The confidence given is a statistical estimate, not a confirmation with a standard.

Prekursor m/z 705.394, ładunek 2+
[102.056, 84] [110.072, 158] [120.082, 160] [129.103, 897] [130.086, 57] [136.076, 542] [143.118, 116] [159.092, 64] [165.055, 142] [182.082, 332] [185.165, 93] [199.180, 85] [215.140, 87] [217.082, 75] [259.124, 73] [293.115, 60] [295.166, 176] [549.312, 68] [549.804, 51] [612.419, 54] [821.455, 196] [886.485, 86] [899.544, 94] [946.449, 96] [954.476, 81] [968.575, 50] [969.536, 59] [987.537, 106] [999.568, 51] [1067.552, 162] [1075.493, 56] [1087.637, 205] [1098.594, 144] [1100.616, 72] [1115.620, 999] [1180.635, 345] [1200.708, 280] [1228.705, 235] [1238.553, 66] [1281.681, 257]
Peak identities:
y1	182.082
y2	295.166
y7	954.476
y8	1067.552
y9	1180.635
y10	1281.681
b5	612.419
b7	899.544
b9	1115.620
b10	1228.705
b8-H2O	968.575
b9-NH3	1098.594
b9-H2O^2+	549.312
b9-NH3^2+	549.804
a10	1200.708
internal-TL	215.140
internal-SE	217.082
immonium E	102.056
immonium Y	136.076
immonium W	159.092
Call: KTLLRTWSELY, probability 99%
Molecular formula: C66H104N16O18; Monoisotopic mass: 1408.7715 Da; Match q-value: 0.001; Observed mass: 1408.773 Da; Order not shown by the fragments: T6-W7, S8-E9

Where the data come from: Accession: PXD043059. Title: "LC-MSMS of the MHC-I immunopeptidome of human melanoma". Species sampled: Homo sapiens. Experimental condition: extract: MHC class I immunoprecipitated peptides. No protease was used to prepare these peptides. For these measurements the instrument was orbitrap.